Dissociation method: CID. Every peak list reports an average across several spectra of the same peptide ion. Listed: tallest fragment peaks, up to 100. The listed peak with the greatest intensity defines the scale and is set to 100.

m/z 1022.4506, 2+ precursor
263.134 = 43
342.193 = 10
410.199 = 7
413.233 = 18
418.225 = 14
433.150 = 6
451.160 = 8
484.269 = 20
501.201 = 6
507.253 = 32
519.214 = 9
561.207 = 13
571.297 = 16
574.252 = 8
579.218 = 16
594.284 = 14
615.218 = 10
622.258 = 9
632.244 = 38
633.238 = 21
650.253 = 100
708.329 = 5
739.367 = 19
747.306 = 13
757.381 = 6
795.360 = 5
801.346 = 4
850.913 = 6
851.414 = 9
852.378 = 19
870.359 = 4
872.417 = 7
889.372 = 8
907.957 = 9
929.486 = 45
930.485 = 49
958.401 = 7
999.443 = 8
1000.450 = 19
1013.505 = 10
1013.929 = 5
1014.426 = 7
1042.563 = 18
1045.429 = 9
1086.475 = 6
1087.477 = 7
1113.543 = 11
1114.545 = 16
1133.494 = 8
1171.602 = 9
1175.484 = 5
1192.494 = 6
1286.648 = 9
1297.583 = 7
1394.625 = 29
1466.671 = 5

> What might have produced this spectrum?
{"SMMTQAPPNSFGSNSPFPF": 0.99}

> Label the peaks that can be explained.
263.13 y2, 410.20 y3, 433.15 b4-H2O, 451.16 b4, 507.25 y4, 561.21 b5-H2O, 579.22 b5, 594.28 y5, 622.26 a6, 632.24 b6-H2O, 633.24 b6-H2O iso1, 650.25 b6, 708.33 y6, 747.31 b7, 795.36 y7, 852.38 y8, 958.40 b9, 999.44 y9, 1013.93 parent-NH3 2+, 1014.43 parent-NH3 2+ iso1, 1045.43 b10, 1086.48 y10, 1087.48 y10 iso1, 1192.49 b11, 1394.63 y13

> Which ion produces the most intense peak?
m/z 650.253 is identified as b6, representing the first 6 residues (SMMTQA), charge 1+.

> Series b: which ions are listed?
b4, b5, b6, b7, b9, b10 and b11.

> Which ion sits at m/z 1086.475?
m/z 1086.475, ion y10, the last 10 residues (SFGSNSPFPF), charge 1+.

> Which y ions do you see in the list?
y2, y3, y4, y5, y6, y7, y8, y9, y10 and y13.